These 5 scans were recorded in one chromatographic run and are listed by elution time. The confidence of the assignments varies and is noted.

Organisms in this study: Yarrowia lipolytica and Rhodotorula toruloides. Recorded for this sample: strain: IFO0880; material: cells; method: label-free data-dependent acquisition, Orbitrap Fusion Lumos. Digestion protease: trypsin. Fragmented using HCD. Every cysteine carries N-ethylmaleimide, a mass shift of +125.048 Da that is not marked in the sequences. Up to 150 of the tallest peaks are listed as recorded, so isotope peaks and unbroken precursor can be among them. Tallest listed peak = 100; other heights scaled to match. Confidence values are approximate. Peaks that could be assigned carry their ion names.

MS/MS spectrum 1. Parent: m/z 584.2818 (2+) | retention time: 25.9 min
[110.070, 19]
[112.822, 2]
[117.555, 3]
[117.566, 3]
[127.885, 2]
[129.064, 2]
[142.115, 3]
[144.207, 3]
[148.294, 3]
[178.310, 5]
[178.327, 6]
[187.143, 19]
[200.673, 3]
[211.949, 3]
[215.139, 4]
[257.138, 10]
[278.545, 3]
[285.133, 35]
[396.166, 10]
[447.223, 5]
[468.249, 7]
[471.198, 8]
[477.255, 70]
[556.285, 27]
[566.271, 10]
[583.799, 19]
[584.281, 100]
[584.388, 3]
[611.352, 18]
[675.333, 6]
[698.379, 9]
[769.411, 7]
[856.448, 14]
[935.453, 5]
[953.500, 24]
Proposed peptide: unknown
Measured neutral mass: 1166.549 Da

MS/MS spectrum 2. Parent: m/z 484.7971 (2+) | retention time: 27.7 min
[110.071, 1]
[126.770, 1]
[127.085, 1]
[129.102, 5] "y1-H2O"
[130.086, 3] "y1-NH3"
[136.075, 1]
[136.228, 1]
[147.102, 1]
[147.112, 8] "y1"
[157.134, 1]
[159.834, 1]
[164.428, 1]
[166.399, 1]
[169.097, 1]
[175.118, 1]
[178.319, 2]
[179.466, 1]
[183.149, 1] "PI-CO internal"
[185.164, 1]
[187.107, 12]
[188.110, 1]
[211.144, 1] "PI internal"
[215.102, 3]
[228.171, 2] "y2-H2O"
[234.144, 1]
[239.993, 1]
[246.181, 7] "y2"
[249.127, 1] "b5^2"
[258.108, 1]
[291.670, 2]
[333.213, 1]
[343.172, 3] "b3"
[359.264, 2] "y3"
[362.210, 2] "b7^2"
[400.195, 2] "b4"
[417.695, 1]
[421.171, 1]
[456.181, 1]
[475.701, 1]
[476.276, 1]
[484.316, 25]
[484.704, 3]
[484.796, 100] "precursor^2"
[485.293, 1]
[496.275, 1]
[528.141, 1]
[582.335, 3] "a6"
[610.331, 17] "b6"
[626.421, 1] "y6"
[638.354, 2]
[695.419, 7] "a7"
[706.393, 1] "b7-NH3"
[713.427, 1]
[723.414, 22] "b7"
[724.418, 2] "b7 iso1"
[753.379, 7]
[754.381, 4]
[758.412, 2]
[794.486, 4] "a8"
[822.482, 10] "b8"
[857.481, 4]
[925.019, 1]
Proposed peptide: RADGPIIVK
Est. probability: 0.95
Formula: C43H77N13O12
Precursor error: -1.9 ppm
Measured neutral mass: 967.580 Da

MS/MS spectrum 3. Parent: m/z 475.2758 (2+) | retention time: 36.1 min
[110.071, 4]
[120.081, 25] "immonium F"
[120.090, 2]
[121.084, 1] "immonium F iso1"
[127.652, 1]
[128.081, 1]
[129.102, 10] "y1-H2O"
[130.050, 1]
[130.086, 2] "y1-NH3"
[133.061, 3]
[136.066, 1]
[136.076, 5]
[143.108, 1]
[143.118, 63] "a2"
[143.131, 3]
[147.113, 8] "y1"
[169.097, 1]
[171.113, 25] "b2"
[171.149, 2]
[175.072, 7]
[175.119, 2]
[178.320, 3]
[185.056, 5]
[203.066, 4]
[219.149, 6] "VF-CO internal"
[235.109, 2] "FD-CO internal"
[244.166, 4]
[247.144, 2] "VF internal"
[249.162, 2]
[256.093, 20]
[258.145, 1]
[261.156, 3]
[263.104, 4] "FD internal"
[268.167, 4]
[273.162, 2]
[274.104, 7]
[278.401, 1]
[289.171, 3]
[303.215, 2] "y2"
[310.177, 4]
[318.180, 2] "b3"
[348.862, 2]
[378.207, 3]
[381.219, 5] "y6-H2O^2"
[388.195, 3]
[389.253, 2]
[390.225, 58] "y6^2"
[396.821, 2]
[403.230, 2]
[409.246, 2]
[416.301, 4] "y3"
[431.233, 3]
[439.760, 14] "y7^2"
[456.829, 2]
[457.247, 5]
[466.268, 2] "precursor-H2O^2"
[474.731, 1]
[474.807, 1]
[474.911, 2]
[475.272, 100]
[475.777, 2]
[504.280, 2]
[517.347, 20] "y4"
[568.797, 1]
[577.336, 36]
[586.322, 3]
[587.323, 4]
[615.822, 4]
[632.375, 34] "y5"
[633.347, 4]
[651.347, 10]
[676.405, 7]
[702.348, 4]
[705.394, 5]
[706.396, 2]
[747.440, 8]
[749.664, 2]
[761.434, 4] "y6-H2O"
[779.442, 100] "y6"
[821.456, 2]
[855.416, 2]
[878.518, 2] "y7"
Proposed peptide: AVFDTLRK
Est. probability: 0.98
Formula: C43H72N12O12
Precursor error: -2.3 ppm
Measured neutral mass: 948.537 Da

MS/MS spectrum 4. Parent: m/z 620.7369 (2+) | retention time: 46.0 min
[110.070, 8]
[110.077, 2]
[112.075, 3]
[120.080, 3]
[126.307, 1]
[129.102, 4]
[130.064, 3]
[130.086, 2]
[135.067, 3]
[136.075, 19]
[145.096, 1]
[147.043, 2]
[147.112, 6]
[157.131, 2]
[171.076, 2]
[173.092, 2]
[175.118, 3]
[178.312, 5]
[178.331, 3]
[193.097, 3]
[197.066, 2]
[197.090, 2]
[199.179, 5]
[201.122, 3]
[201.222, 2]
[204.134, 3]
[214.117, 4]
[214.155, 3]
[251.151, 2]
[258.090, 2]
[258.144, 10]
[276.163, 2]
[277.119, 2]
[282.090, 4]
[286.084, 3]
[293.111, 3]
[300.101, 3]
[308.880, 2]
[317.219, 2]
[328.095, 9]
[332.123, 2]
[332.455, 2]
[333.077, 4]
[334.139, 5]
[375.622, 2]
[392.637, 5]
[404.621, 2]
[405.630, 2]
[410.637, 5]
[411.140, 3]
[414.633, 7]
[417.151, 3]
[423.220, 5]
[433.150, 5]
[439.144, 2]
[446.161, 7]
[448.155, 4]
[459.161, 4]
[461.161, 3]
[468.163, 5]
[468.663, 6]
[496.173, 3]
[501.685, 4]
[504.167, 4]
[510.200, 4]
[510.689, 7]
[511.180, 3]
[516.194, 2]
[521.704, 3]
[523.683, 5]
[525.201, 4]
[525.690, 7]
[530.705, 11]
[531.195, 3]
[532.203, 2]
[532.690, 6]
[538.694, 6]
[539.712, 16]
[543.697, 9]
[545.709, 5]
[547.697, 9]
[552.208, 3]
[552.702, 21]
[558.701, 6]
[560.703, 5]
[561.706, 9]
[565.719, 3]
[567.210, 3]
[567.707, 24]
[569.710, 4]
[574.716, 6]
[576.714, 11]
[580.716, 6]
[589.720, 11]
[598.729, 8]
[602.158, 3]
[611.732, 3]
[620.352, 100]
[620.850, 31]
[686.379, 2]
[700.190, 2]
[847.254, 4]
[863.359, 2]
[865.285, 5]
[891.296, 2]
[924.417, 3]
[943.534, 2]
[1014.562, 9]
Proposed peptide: none found
Measured neutral mass: 1239.459 Da

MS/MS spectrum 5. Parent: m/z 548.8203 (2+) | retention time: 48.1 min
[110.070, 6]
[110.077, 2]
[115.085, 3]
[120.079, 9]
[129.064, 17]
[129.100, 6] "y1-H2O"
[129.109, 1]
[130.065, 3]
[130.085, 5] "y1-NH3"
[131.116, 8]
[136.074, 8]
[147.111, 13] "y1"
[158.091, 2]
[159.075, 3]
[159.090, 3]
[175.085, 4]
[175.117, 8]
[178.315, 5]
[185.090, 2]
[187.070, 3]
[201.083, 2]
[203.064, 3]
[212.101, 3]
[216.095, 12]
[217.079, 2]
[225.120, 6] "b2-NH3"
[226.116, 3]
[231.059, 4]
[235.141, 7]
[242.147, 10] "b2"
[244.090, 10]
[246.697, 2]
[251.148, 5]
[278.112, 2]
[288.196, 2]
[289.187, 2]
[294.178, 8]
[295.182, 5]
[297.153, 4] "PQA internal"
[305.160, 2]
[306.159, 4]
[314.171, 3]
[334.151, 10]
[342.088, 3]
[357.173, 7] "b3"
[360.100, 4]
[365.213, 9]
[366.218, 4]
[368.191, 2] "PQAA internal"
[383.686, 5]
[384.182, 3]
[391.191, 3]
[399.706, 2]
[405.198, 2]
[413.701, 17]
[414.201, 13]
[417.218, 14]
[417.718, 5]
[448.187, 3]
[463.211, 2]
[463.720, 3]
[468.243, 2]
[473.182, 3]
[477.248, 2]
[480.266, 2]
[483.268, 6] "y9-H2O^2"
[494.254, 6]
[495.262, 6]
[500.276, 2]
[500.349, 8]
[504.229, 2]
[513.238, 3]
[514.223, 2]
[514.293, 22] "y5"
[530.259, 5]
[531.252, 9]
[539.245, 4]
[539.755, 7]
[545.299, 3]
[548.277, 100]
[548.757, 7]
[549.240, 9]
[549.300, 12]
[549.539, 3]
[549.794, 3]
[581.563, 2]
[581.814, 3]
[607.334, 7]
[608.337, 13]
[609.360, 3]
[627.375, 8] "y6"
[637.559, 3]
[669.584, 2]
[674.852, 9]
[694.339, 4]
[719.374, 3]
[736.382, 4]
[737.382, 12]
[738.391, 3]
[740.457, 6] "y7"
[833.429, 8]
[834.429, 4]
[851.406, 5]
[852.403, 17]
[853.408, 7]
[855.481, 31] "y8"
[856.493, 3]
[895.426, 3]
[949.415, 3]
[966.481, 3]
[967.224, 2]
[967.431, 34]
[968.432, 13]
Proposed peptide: LQDILPQAAK
Est. probability: 0.95
Formula: C49H85N13O15
Precursor error: -2.5 ppm
Measured neutral mass: 1095.626 Da